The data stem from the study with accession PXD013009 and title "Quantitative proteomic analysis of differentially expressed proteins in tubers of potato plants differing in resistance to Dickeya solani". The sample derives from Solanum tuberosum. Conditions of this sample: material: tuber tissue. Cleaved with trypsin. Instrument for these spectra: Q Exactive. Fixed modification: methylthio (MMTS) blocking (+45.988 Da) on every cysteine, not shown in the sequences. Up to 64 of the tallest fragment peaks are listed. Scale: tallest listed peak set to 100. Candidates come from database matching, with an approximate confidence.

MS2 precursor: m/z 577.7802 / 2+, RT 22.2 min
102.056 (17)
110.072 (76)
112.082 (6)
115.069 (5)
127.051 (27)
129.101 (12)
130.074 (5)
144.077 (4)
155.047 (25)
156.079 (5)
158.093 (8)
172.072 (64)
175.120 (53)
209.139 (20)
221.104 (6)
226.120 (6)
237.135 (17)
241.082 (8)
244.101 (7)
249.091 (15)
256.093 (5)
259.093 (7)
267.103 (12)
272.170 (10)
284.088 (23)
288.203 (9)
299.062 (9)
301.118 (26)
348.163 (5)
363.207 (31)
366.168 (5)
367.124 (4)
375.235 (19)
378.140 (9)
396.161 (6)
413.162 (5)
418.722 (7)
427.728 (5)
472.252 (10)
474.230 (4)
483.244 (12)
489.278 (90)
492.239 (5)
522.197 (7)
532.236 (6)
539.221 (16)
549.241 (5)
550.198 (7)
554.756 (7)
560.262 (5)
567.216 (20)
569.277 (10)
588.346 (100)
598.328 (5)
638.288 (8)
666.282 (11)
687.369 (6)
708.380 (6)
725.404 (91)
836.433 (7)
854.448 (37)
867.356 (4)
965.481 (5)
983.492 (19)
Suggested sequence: GNEEHVNSIR
Confidence: confident
Mods: none; Calculated mass: 1153.5476 Da; Mass error: -1.5 ppm; Share of listed intensity explained: 79%; Bond coverage: 8 of 9; Measured neutral mass: 1153.546 Da; Order taken from the database: G1-N2
Fragment ions:
| m/z | ion |
|---|---|
| 102.056 | immonium E |
| 110.072 | immonium H |
| 144.077 | a2 |
| 155.047 | b2-NH3 |
| 158.093 | y1-NH3 |
| 172.072 | b2 |
| 175.120 | y1 |
| 209.139 | int(HV-CO) |
| 237.135 | int(HV) |
| 241.082 | int(EE-H2O) |
| 259.093 | int(EE) |
| 284.088 | b3-NH3 |
| 288.203 | y2 |
| 301.118 | b3 |
| 363.207 | y6^2+ |
| 375.235 | y3 |
| 418.722 | y7-H2O^2+ |
| 427.728 | y7^2+ |
| 472.252 | y4-NH3 |
| 483.244 | y8-H2O^2+ |
| 489.278 | y4 |
| 539.221 | a5 |
| 567.216 | b5 |
| 588.346 | y5 |
| 638.288 | a6 |
| 666.282 | b6 |
| 708.380 | y6-NH3 |
| 725.404 | y6 |
| 836.433 | y7-H2O |
| 854.448 | y7 |
| 867.356 | b8 |
| 965.481 | y8-H2O |
| 983.492 | y8 |